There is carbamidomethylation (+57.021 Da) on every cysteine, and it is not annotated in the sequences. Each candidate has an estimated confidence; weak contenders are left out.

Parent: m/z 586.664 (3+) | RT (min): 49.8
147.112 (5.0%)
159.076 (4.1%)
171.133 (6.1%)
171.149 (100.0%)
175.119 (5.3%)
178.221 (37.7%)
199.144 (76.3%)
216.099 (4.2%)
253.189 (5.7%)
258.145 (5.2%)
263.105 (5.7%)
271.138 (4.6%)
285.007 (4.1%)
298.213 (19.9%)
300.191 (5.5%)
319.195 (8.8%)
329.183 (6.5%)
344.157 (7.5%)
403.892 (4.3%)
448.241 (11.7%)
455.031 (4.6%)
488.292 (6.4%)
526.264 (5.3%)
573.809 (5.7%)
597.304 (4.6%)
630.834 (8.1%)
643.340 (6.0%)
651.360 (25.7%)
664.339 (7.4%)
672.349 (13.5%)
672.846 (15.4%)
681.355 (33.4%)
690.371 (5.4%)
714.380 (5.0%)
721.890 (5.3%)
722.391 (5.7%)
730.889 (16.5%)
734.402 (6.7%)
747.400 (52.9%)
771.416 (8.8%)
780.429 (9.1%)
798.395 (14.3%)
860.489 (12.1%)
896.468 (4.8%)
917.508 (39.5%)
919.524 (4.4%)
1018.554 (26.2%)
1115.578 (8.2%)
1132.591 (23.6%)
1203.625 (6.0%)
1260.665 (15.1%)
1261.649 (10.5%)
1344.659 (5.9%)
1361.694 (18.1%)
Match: VVVVTGANTGIGK(+114.04)ETAK, 99%
Theoretical neutral mass: 1756.9683 Da; Bond coverage: 14 of 16; Taxon: Homo sapiens; Precursor neutral mass: 1756.970 Da
Peak annotations:
m/z 171.15: a2
m/z 199.14: b2
m/z 747.40: y6
m/z 917.51: y8
m/z 681.36: y13++
m/z 1018.55: y9
m/z 1132.59: y10
m/z 298.21: b3
m/z 1361.69: y13
m/z 730.89: y14++
m/z 672.85: y13-NH3++
m/z 1260.67: y12
m/z 672.35: y13-H2O++
m/z 860.49: y7
m/z 448.24: y4
m/z 780.43: y15++
m/z 771.42: y15-H2O++
m/z 319.20: y3
m/z 1115.58: y10-NH3
m/z 630.83: y12++
m/z 344.16: internal-TGAN
m/z 329.18: internal-VTGA
m/z 1203.63: y11
m/z 1344.66: y13-NH3
m/z 722.39: y14-H2O++ iso1
m/z 300.19: internal-VVT
m/z 690.37: y5
m/z 721.89: y14-H2O++
m/z 258.15: internal-VTG
m/z 147.11: y1
m/z 216.10: internal-NT
m/z 159.08: internal-TG

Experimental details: The biological source of the sample is Homo sapiens. Sample details: strain: HEK293T; material: cells; genotype: mysterin RZ finger mutant (H4509A) overexpression; extract: K-ε-GG ubiquitin remnant peptide enrichment. Digestion enzyme: trypsin. Precursors were fragmented using HCD; instrument: Orbitrap Fusion Lumos.